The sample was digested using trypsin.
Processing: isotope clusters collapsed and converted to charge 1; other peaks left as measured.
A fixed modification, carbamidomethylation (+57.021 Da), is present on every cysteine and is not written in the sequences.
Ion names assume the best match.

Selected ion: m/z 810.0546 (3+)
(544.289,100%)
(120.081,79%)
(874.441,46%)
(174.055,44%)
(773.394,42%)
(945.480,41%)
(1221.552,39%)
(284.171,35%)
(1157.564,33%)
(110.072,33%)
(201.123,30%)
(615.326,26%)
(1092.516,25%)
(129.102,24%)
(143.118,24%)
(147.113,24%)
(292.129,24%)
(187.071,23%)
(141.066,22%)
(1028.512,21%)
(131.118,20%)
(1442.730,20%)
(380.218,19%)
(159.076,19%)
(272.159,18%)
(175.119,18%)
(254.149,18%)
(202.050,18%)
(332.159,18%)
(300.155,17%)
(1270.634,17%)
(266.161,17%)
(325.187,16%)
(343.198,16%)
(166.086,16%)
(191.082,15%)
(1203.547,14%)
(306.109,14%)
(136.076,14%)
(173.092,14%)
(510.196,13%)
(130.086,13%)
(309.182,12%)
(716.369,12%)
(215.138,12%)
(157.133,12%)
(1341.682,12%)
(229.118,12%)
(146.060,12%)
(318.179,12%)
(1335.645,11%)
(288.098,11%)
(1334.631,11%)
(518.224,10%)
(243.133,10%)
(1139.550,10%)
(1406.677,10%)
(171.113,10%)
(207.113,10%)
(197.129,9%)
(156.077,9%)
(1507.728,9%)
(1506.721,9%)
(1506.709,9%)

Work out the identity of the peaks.
147.113 (y1+), 284.171 (y2+), 544.289 (y4+), 615.326 (y5+), 716.369 (y6+), 773.394 (y7+), 874.441 (y8+), 945.480 (y9+), 1092.516 (y10+), 1221.552 (y11+), 1334.631 (y12+), 1506.721 (y14+), 187.071 (b2+), 300.155 (b3+), 518.224 (b4+), 129.102 (y1-H2O+), 130.086 (y1-NH3+), 266.161 (y2-H2O+), 1028.512 (y10-CH4SO+), 1157.564 (y11-CH4SO+), 1203.547 (y11-H2O+), 1270.634 (y12-CH4SO+), 1341.682 (y13-CH4SO+), 1442.730 (y14-CH4SO+), 159.076 (a2+), 272.159 (a3+), 143.118 (GI-CO internal), 171.113 (GI internal), 173.092 (TA internal), 197.129 (IT-H2O internal), 201.123 (DI-CO internal), 215.138 (IT internal), 229.118 (DI internal), 243.133 (IE internal), 288.098 (W[Dioxidation]S-H2O internal), 292.129 (SFG internal), 306.109 (W[Dioxidation]S internal), 318.179 (FGI internal), 332.159 (IW[Dioxidation] internal), 343.198 (GITA internal), 510.196 (W[Dioxidation]SFG internal), 110.072 (imm(H)), 120.081 (imm(F)), 136.076 (imm(Y)), 1335.645 (y12+ isotope), 1507.728 (y14+ isotope)

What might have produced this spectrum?
ADIW[Dioxidation]SFGITAIEM[Oxidation]ATGTAPYHK
Confidence in the match: 90%
Other candidates: none

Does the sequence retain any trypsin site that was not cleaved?
Zero.

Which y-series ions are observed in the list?
y1, y2, y4, y5, y6, y7, y8, y9, y10, y11, y12 and y14.